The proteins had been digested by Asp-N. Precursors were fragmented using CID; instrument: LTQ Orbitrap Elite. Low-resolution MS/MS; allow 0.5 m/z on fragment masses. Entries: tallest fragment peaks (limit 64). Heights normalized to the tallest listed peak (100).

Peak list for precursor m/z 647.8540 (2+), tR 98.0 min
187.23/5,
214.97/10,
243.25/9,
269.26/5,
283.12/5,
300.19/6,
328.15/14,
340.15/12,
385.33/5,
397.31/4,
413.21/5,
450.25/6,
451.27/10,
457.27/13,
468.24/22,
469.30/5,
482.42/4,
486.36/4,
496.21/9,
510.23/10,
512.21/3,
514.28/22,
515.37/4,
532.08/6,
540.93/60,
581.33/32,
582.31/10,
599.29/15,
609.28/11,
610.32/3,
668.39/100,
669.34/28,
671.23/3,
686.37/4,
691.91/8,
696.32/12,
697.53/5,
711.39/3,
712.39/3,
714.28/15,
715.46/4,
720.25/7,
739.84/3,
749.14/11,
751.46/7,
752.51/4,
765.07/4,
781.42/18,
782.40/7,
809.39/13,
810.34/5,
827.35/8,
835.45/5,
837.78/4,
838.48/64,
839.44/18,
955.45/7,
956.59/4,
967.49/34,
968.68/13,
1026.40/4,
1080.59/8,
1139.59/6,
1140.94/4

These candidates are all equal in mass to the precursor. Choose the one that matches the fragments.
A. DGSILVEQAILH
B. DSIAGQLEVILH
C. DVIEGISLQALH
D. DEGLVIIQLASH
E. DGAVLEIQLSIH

Answer: C
b and y ions with a match: 7 for A, 4 for B, 19 for C, 5 for D and 5 for E.

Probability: 0.99
Peak assignments: 668.39 is y_6, 838.48 is y_8, 540.93 is y_10++, 967.49 is y_9, 581.33 is y_5, 669.34 is y_6 13C, 468.24 is y_4, 514.28 is b_5, 781.42 is y_7, 839.44 is y_8 13C, 599.29 is a_6, 714.28 is b_7, 328.15 is b_3, 457.27 is b_4, 809.39 is b_8-H2O, 968.68 is y_9 13C, 696.32 is b_7-H2O, 340.15 is y_3, 609.28 is b_6-H2O, 214.97 is b_2, 451.27 is y_4-NH3, 582.31 is y_5 13C, 496.21 is b_5-H2O, 827.35 is b_8, 1080.59 is y_10, 955.45 is b_9, 782.40 is y_7 13C, 300.19 is a_3, 450.25 is y_4-H2O, 1139.59 is b_11, 810.34 is b_8-H2O 13C, 469.30 is y_4 13C, 187.23 is a_2, 269.26 is y_2, 1026.40 is b_10, 956.59 is b_9 13C, 515.37 is b_5 13C, 686.37 is a_7, 486.36 is a_5, 715.46 is b_7 13C, 610.32 is b_6-H2O 13C